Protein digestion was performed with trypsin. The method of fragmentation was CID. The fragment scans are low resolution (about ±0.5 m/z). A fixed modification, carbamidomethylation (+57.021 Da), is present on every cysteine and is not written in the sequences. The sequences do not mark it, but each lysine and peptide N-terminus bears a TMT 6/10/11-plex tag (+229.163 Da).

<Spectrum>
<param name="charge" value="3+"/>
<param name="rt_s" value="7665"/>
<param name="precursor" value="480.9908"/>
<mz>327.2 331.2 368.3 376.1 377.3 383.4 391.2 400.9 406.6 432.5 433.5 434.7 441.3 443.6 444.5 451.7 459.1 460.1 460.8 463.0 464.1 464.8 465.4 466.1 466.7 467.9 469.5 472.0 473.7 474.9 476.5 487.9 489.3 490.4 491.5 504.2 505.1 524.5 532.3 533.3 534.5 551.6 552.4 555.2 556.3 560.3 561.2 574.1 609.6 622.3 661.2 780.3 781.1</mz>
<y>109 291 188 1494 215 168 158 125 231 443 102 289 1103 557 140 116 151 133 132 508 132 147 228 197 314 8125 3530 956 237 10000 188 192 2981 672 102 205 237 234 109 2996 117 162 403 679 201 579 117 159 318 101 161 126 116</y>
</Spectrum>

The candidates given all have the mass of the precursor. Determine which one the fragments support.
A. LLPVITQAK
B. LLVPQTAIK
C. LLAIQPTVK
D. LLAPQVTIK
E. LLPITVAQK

B, that is, LLVPQTAIK. Matched ions (b and y): 2 for A, 8 for B, 3 for C, 2 for D and 3 for E.

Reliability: 98%
Ions assigned: 331.2 y4++, 376.1 y1, 377.3 y1 M+1, 441.3 b6++, 443.6 y6++, 467.9 b7-H2O++, 474.9 parent-H2O+++, 489.3 y2, 490.4 y2 M+1, 533.3 b8++, 555.2 b3, 556.3 b3 M+1, 560.3 y3, 561.2 y3 M+1